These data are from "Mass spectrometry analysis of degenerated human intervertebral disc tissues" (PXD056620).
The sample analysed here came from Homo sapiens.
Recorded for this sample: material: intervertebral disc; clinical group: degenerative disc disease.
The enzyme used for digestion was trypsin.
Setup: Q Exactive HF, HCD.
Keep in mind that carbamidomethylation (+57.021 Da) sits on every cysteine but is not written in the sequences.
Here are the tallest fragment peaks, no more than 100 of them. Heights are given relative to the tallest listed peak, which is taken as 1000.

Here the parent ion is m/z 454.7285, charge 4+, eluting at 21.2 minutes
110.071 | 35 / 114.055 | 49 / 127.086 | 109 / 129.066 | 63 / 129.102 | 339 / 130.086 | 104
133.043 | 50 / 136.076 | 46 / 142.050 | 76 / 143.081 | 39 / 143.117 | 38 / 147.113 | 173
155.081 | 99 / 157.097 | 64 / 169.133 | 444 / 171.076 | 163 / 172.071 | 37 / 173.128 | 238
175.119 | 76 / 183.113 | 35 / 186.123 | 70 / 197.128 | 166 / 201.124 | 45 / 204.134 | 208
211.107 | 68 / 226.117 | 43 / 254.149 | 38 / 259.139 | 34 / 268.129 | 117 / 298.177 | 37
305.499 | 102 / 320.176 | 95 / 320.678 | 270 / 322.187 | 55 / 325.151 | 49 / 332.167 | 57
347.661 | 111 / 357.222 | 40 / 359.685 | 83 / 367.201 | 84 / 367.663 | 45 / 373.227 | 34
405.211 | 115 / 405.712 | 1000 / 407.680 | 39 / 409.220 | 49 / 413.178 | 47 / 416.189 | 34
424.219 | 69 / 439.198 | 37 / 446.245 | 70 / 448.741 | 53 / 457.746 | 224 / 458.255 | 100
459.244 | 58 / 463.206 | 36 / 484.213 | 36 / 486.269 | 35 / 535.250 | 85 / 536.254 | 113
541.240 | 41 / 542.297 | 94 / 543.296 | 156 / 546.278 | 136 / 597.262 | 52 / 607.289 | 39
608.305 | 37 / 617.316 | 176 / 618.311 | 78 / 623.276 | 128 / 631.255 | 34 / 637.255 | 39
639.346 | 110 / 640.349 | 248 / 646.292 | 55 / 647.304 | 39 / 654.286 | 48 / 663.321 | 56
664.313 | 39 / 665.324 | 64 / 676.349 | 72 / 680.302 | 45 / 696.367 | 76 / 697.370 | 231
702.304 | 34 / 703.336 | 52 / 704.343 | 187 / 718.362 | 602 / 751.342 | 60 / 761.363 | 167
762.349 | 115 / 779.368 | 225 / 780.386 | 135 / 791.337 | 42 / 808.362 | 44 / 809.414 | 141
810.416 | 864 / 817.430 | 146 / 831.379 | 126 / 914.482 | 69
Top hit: SLRECQGAPVTASHFR (0.99)
PTMs: only the fixed ones | Formula: C76H122N26O24S | Precursor mass error: +0.2 ppm | Matched intensity: 23% | Bonds covered: 13 of 15 | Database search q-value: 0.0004 | Protein match: Cartilage intermediate layer protein 2 (CILP2, Q8IUL8) | Location: 883-898 | Taxon: Homo sapiens | Stretches of unproven order: S1-L2, Q6-G7
Peaks accounted for:
110.071	immonium H
133.043	immonium C(cam)
173.128	a2+
175.119	y1+
183.113	b2-H2O+
201.124	b2+
226.117	internal GAP
298.177	internal PVT
305.499	y8+++
322.187	y2+
357.222	b3+
359.685	y6++
407.680	b7-NH3++
409.220	y7++
416.189	b7++
448.741	y8-H2O++
457.746	y8++
459.244	y3+
486.269	b4+
546.278	y4+
617.316	y5+
646.292	b5+
718.362	y6+
817.430	y7+
831.379	b7+
914.482	y8+